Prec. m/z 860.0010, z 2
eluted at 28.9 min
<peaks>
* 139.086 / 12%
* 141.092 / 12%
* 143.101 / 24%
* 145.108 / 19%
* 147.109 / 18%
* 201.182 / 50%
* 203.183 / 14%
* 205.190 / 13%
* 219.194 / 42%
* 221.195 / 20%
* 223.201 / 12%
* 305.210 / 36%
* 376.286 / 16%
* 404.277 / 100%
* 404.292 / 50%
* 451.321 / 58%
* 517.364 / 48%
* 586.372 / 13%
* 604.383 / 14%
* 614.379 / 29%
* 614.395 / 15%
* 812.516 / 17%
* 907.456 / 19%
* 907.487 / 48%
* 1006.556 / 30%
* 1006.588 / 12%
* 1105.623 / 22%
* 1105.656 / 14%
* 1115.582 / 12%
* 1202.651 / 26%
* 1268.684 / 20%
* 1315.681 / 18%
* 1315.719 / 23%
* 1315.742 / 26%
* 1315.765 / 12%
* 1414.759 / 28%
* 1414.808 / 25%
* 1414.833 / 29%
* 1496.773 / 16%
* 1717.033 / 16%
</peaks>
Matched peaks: 451.32 y_1, 614.38 y_2, 812.52 y_4, 1202.65 y_8, 1315.72 y_9, 404.28 b_1, 517.36 b_2, 907.49 b_6, 1006.56 b_7, 1105.62 b_8, 1268.68 b_9, 376.29 a_1, 305.21 cleaved tag
Proposed sequence: [iTRAQ8plex]-VLSGMDVVYK[iTRAQ8plex]
Match confidence: very high
PTMs: an iTRAQ 8-plex tag on the N-terminus and an iTRAQ 8-plex tag on K10
Molecular formula: C64[13C]14H131N17[15N]2O21S
Monoisotopic mass: 1717.9898 Da
Matched intensity: 46%
Bonds covered: 6 of 9
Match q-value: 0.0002
Protein: Peptidyl-prolyl cis-trans isomerase (Ahy_A01g004413, A0A445EW07)
Neutral mass: 1717.987 Da
Order not shown by the fragments: S3-D6

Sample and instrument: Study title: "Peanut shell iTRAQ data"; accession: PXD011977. Derived from Arachis hypogaea. Recorded for this sample: run type: fraction series; material: shell; extract: high-pH reversed-phase peptide fraction; itraq channels: mixed treatment conditions. Proteins were cut into peptides with trypsin. Mass spectrometer used: TripleTOF 5600.